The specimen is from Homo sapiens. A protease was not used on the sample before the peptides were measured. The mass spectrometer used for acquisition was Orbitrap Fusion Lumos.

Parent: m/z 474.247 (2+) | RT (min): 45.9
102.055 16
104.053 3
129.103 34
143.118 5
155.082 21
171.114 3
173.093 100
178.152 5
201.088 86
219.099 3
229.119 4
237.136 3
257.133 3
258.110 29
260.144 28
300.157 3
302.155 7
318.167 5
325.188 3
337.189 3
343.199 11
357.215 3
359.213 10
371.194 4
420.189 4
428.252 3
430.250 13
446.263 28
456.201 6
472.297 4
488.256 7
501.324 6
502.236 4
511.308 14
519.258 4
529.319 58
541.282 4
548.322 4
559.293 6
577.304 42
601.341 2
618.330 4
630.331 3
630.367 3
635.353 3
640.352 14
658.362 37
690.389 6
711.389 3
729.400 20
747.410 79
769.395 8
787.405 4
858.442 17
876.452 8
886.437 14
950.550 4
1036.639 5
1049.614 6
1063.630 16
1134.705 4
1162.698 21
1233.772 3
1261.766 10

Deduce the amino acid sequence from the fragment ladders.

For the precursor at m/z 474.247 in charge state 2+, the neutral mass is 946.479 Da.

y ions: C-terminus first, starting mass water plus a proton (19.018):
y2 219.099: +200.081 = tentatively A + E, or C + P, order unknown
y3 318.167: +99.068 = V
y4 446.263: +128.096 = K
y5 577.304: +131.041 = M
y6 690.389: +113.085 = L/I
y7 747.410: +57.021 = G
y8 876.452: +129.042 = E
The whole peptide (MH+) lies 71.03 above the last y ion, matching A

With a proton (1.007) as the starting point, the b ladder from the N-terminus reads:
b2 201.088: +200.081 = tentatively A + E, or C + P, order unknown
b3 258.110: +57.022 = G
b4 371.194: +113.084 = L/I
b5 502.236: +131.042 = M
b6 630.331: +128.095 = K
b7 729.400: +99.069 = V
b8 858.442: +129.042 = E
The last b ion falls 71.03 short of MH+ minus water, which corresponds to A

Sequence matched: AEGLMKVEA (theoretical mass 946.479 Da). The steps do not tell L from I, so the letters chosen there are not shown by the ladders.

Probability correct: 0.99
Fragment ions: 102.06 [imm(E)]; 104.05 [imm(M)]; 143.12 [int. GL-28]; 171.11 [int. GL]; 173.09 [a2]; 201.09 [b2]; 219.10 [y2]; 229.12 [int. VE]; 258.11 [b3]; 260.14 [int. MK]; 300.16 [y3-18]; 302.16 [int. GLM]; 318.17 [y3]; 337.19 [y6-17^2]; 343.20 [a4]; 357.22 [int. KVE]; 359.21 [int. MKV]; 371.19 [b4]; 428.25 [y4-18]; 430.25 [int. GLMK]; 446.26 [y4]; 472.30 [int. LMKV]; 488.26 [int. MKVE]; 502.24 [b5]; 559.29 [y5-18]; 577.30 [y5]; 630.33 [b6]; 690.39 [y6]; 711.39 [b7-18]; 729.40 [b7]; 747.41 [y7]; 858.44 [b8]; 876.45 [y8]